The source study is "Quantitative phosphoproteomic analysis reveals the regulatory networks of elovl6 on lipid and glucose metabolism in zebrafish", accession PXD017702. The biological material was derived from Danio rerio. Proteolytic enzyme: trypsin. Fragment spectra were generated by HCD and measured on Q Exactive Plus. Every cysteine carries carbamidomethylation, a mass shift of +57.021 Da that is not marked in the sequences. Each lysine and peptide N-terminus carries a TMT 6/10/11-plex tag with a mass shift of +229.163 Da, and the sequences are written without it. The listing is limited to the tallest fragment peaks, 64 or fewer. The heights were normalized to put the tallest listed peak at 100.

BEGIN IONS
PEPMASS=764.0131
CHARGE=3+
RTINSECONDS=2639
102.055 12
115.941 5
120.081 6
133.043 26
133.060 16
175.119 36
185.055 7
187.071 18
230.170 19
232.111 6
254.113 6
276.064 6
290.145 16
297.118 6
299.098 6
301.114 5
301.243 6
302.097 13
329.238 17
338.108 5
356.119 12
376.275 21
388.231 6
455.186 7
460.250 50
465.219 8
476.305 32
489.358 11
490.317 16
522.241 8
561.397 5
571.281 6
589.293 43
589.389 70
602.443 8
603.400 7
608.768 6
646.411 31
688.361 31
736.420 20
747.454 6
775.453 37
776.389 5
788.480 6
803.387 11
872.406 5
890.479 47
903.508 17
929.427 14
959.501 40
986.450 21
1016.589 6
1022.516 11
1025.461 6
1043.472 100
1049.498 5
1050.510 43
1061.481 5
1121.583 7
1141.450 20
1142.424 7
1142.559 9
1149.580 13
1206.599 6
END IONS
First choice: VFIGEDCVGGGS(+79.97)DVEGLDR (0.99)
Modifications: phosphorylation on S12
Theoretical neutral mass: 2289.0187 Da
Precursor mass error: -0.6 ppm
Explained intensity: 74%
Cleavages seen: 15 of 18
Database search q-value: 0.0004
Protein match: Glrx protein (glrx, Q5XJ42)
Taxon: Danio rerio
Measured neutral mass: 2289.017 Da
Annotated peaks: 1043.472 is y11-H3PO4+ | 589.389 is b3+ | 460.250 is y4+ | 890.479 is b6+ | 1050.510 is b7+ | 589.293 is y5+ | 775.453 is b5+ | 175.119 is y1+ | 476.305 is b2+ | 688.361 is y6+ | 646.411 is b4+ | 133.043 is imm. C(cam) | 986.450 is y10-H3PO4+ | 1141.450 is y11+ | 230.170 is cleaved tag | 187.071 is internal GE | 329.238 is b1+ | 290.145 is y2+ | 929.427 is y9-H3PO4+ | 1149.580 is b8+ | 302.097 is internal GED | 102.055 is imm. E | 1022.516 is a7+ | 803.387 is y7+ | 465.219 is y9-H3PO4++ | 522.241 is y11-H3PO4++ | 1121.583 is a8+ | 276.064 is internal DC | 1206.599 is b9+ | 747.454 is a5+ | 301.243 is a1+ | 571.281 is y5-H2O+ | 120.081 is imm. F | 561.397 is a3+ | 872.406 is y8-H3PO4+